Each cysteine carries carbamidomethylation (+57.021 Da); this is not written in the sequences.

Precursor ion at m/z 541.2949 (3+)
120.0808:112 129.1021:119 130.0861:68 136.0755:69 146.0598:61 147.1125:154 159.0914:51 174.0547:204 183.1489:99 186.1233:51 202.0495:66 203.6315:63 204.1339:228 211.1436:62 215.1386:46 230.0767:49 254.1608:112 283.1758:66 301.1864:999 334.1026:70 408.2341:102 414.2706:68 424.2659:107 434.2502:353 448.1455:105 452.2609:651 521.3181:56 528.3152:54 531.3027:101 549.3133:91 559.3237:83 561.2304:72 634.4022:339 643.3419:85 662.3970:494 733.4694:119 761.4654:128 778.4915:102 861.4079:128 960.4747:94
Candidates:
- RPPTPLVW[+31.9898]DNLPGK 90%
Modified residues: dioxidation on W8; Molecular formula: C74H116N20O21; Precursor mass error: +0.3 ppm; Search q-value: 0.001; Observed mass: 1620.863 Da; Residues the ladder does not order: R1-P2, P3-T4
Assigned peaks: 301.1864 [y3], 452.2609 [b4], 662.3970 [b6], 434.2502 [b4-H2O], 634.4022 [a6], 204.1339 [y2], 147.1125 [y1], 761.4654 [b7], 861.4079 [y7], 129.1021 [y1-H2O], 733.4694 [a7], 254.1608 [b2], 424.2659 [a4], 448.1455 [int W[+31.9898]DN], 531.3027 [b5-H2O], 183.1489 [int PL-CO], 960.4747 [y8], 549.3133 [b5], 643.3419 [y6], 561.2304 [int W[+31.9898]DNL], 334.1026 [int W[+31.9898]D], 130.0861 [y1-NH3], 414.2706 [y4], 283.1758 [y3-H2O], 211.1436 [int PL], 521.3181 [a5], 528.3152 [y5], 159.0914 [imm. W], 186.1233 [y2-H2O], 230.0767 [int DN]

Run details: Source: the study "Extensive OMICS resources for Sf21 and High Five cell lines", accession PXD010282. The study covers Spodoptera frugiperda and Trichoplusia ni. Protease for the digest: trypsin. Peaks come from MaxQuant's processed lists, in which most multiply charged fragments are given as 1+.